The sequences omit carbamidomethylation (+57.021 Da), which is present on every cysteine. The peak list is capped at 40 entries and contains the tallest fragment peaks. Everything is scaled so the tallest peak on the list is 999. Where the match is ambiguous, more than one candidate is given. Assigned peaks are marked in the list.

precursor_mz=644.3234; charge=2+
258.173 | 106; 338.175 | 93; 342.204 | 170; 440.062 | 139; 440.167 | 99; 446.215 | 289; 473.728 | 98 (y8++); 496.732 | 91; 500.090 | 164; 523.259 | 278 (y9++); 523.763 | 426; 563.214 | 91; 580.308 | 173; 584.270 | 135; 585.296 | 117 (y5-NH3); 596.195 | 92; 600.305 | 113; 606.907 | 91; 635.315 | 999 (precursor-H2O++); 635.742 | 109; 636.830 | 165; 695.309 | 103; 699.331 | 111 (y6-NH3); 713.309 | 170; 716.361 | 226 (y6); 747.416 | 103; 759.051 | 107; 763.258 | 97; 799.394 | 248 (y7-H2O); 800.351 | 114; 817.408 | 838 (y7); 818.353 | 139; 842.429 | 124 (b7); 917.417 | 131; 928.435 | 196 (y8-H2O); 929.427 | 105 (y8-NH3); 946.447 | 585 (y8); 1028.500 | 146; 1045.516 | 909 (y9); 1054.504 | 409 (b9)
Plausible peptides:
1) EIVETNRPDSK 99%
Molecular formula: C53H90N16O21 | Theoretical neutral mass: 1286.6466 Da | Intensity explained: 59% | Bonds covered: 6 of 10 | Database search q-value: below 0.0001 | Precursor neutral mass: 1286.632 Da | Order taken from the database: E1-I2, N6-R7, P8-D9, S10-K11

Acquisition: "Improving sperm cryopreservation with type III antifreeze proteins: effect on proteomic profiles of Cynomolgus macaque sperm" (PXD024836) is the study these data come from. Experimental condition: organism: Macaca fascicularis; material: sperm. Peptides were produced with trypsin as the protease. MS/MS acquired on timsTOF Pro.